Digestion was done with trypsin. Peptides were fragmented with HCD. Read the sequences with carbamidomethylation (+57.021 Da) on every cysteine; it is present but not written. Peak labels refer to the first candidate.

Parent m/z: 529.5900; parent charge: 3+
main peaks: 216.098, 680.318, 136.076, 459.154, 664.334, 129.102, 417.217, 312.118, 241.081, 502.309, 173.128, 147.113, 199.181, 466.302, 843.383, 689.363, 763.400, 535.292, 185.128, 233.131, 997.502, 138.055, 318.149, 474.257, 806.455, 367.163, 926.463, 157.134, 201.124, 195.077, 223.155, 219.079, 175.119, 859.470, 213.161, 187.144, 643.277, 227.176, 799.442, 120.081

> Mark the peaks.
147.11,y1
535.29,y4
664.33,y5
763.40,y6
926.46,y7
997.50,y8
129.10,y1-H2O
241.08,b2-H2O
312.12,b3-H2O
459.15,b4-H2O
643.28,b6-H2O
136.08,imm(Y)

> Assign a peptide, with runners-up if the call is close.
EEAM(ox)IAYVEEMKK
Est. probability: 90%

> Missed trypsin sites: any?
Cleavage did not occur after K12; the total is 1.

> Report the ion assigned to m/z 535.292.
The peak at m/z 535.292 is the ion y4, which here means the last 4 residues (EMKK), charge 1+.

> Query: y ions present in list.
y1, y4, y5, y6, y7 and y8.

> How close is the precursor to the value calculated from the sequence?
Calculated m/z: 529.5862; error: +7.2 ppm.